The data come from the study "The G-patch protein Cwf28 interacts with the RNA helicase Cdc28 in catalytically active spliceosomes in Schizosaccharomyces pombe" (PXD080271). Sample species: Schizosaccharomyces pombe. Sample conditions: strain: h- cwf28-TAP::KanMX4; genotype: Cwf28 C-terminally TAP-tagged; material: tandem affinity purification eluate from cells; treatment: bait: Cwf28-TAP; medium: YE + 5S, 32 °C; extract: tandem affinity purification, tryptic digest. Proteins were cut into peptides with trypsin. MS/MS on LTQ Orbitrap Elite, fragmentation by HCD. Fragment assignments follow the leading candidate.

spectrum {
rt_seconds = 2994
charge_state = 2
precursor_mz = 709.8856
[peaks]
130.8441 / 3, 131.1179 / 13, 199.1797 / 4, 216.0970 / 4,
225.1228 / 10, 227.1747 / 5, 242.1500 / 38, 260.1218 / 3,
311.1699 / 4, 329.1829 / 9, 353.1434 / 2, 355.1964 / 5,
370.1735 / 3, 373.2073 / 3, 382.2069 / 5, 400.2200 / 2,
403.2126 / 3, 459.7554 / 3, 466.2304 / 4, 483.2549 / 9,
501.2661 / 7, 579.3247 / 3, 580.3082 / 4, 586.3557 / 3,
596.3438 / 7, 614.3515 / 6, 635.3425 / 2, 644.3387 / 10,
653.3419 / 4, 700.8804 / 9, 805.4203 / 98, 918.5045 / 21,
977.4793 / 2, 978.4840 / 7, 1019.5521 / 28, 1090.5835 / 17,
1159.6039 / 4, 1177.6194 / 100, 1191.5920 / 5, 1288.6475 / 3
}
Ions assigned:
579.3247	y4
805.4203	y6
403.2126	y6 2+
918.5045	y7
459.7554	y7 2+
1019.5521	y8
1090.5835	y9
1177.6194	y10
653.3419	y11 2+
242.1500	b2
329.1829	b3
400.2200	b4
501.2661	b5
614.3515	b6
1159.6039	y10-H2O
580.3082	y10-H2O 2+
1288.6475	y11-NH3
644.3387	y11-H2O 2+
225.1228	b2-NH3
311.1699	b3-H2O
382.2069	b4-H2O
483.2549	b5-H2O
596.3438	b6-H2O
586.3557	a6
700.8804	precursor-H2O 2+
216.0970	int QS
260.1218	int SAT
373.2073	int SATL
Rank 1: IQSATLPEYQIR
Confidence: 99%
Precursor mass error: +0.1 ppm | Share of listed intensity explained: 88% | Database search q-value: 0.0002 | Protein match: Pre-mRNA-splicing factor cwf12 (cwf12, O74370) | Location: 47-58 | Protein's organism: Schizosaccharomyces pombe